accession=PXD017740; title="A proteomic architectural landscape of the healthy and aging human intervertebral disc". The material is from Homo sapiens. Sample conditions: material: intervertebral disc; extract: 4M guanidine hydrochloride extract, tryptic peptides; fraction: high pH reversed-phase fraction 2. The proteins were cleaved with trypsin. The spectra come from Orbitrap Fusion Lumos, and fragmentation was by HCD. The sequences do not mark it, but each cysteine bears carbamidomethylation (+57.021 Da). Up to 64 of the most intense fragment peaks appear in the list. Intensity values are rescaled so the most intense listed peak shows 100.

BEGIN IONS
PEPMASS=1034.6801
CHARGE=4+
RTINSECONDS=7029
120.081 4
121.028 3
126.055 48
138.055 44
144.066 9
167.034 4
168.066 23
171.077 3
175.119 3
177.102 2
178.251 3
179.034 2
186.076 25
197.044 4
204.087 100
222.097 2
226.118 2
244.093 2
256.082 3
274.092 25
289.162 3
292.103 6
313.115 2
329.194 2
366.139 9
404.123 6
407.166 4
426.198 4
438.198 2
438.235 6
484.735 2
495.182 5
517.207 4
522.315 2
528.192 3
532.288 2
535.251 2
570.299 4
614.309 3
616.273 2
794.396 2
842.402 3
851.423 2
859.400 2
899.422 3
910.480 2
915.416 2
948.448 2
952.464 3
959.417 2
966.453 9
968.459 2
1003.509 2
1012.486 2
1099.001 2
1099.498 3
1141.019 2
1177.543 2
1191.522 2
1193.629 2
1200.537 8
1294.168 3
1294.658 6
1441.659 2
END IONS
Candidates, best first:
- DQCIVDDITYNVNDTFHK with an N-glycan of about 1939 Da, composition not settled | 90%
Observed mass: 4134.691 Da
Ion assignments: y4 at 532.29, b2 at 244.09, b3 at 404.12, b4 at 517.21, b5 at 616.27, b8 at 959.42, HexNAc fragment at 138.06, HexNAc fragment at 144.07, HexNAc-2H2O at 168.07, HexNAc-H2O at 186.08, HexNAc at 204.09, NeuAc-H2O at 274.09, NeuAc at 292.10, HexHexNAc at 366.14, Hex2HexNAc at 528.19, Y0++ at 1099.00, Y1++ at 1200.54, F immonium at 120.08, Y0++ isotope at 1099.50